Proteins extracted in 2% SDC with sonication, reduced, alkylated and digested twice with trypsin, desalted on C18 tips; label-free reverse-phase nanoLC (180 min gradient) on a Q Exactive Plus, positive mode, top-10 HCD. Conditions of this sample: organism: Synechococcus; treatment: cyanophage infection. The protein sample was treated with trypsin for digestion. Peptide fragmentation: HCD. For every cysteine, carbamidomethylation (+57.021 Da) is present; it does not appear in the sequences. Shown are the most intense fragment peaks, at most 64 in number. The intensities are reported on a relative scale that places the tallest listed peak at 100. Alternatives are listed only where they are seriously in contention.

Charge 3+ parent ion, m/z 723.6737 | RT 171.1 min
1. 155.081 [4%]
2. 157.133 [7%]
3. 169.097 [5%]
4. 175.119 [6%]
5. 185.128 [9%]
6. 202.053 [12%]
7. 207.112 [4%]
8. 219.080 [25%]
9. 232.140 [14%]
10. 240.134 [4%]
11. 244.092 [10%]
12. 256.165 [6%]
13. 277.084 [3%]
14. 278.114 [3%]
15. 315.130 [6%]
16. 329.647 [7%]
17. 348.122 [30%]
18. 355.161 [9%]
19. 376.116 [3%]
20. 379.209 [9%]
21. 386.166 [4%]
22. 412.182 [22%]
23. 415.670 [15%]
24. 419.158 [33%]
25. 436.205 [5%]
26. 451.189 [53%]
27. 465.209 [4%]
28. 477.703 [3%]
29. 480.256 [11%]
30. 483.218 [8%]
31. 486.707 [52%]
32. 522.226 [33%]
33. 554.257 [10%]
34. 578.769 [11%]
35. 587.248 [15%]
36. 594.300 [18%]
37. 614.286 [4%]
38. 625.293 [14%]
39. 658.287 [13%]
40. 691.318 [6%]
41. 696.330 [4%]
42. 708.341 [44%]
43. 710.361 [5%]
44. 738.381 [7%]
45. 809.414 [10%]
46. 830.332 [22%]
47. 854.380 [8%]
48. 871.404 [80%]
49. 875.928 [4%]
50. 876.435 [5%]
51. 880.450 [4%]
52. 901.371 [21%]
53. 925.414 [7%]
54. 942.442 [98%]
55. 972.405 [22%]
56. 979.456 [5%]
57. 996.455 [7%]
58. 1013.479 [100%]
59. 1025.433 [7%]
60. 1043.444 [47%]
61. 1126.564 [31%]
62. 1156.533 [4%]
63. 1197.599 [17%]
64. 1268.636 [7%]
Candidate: AM(ox)EAPAAGDAAALAAYNNTFGR
Probability: 99%
PTMs: oxidation on M2
Share of listed intensity explained: 76%
Bonds covered: 18 of 21
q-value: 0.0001
Annotated peaks:
m/z 175.119: y1
m/z 232.140: y2
m/z 379.209: y3
m/z 480.256: y4
m/z 594.300: y5
m/z 708.341: y6
m/z 871.404: y7
m/z 436.205: y7^2
m/z 942.442: y8
m/z 1013.479: y9
m/z 1126.564: y10
m/z 1197.599: y11
m/z 1268.636: y12
m/z 875.928: y18^2
m/z 219.080: b2
m/z 348.122: b3
m/z 419.158: b4
m/z 587.248: b6
m/z 658.287: b7
m/z 830.332: b9
m/z 901.371: b10
m/z 972.405: b11
m/z 1043.444: b12
m/z 1156.533: b13
m/z 691.318: y6-17
m/z 854.380: y7-17
m/z 925.414: y8-17
m/z 996.455: y9-17
m/z 155.081: b2-64
m/z 355.161: b4-64
m/z 1025.433: b12-18
m/z 157.133: AL-28 internal
m/z 169.097: AP internal
m/z 185.128: AL internal
m/z 240.134: APA internal
m/z 244.092: AGD internal
m/z 256.165: AAL internal
m/z 277.084: M(ox)E internal
m/z 278.114: YN internal
m/z 315.130: AAGD internal
m/z 412.182: PAAGD internal
m/z 483.218: PAAGDA internal
m/z 876.435: y18^2 13C